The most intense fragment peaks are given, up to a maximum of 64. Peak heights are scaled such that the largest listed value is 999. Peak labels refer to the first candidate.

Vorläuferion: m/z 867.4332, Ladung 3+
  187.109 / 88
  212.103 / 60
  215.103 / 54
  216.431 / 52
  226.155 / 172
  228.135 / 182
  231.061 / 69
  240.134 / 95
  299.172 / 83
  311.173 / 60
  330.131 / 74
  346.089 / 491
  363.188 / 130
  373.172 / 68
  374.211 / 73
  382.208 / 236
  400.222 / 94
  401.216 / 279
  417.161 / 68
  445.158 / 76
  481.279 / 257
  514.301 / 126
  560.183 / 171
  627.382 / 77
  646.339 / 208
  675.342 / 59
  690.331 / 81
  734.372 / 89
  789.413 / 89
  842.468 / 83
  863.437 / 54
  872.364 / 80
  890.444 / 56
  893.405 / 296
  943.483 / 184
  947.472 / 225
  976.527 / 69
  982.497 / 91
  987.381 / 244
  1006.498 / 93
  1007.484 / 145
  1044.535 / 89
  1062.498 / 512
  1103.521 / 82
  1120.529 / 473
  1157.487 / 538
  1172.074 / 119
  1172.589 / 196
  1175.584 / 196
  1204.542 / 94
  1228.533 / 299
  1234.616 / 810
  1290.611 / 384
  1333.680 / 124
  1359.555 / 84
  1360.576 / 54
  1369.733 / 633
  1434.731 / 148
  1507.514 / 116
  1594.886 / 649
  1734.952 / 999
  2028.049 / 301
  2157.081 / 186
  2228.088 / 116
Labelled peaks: 401.216 is y3 +PER, 514.301 is y4 +I, 627.382 is y5 +I, 842.468 is y7 +NT, 1369.733 is y12, 1594.886 is y14 +PK, 2028.049 is y18, 2157.081 is y19 +E, 2228.088 is y20 +A, 1172.074 is y21++ +D, 373.172 is b4, 240.134 is b3-H2O
Top candidate: ASVDAEGNFDPKPVETTNTIIPER - 90%
Modifications: none | Chemical formula: C112H178N30O41 | Explained intensity: 22% | Bond coverage: 10 of 23 | Protein match: Ryanodine receptor 1 (ryr1b, A0A8M6YTI2) | Protein's organism: Danio rerio | Precursor neutral mass: 2599.278 Da

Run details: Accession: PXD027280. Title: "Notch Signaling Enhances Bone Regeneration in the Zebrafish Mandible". organism=Danio rerio. Sample conditions: material: regenerating mandible tissue. Protein digestion was performed with trypsin. Measurements were performed with Q Exactive HF as the instrument. Note that fragments of known charge are reported as if singly charged.